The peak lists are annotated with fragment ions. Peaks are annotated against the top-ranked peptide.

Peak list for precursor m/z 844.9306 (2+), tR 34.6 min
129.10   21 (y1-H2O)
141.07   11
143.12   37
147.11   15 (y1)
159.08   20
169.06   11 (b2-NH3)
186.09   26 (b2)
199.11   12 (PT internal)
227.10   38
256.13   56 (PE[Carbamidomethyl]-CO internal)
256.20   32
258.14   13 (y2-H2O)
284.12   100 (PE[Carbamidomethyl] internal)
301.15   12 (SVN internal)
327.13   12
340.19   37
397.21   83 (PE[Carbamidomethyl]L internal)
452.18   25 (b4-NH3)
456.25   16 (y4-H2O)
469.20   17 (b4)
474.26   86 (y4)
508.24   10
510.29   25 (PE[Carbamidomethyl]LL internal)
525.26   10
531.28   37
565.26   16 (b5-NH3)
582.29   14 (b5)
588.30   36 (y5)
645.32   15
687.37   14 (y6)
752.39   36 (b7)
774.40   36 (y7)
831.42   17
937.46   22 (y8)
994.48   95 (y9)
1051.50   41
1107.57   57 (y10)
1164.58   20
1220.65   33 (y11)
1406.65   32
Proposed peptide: ANPE[Carbamidomethyl]LLGYSVNPTEK
Chance of being right: 75%
Observed mass: 1687.847 Da

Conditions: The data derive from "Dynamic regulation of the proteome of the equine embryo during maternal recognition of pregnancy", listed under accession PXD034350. Source organism: Equus caballus. Embryo samples concentrated on 10K Amicon filters, short SDS-PAGE, in-gel reduction, alkylation, LysC and trypsin digestion; nano-LC on a 50 cm C18 EasySpray column coupled to a Q Exactive HF-X, data-dependent acquisition, MaxQuant analysis. Conditions of this sample: material: embryo (conceptus). The digesting enzyme was trypsin. These are HCD spectra.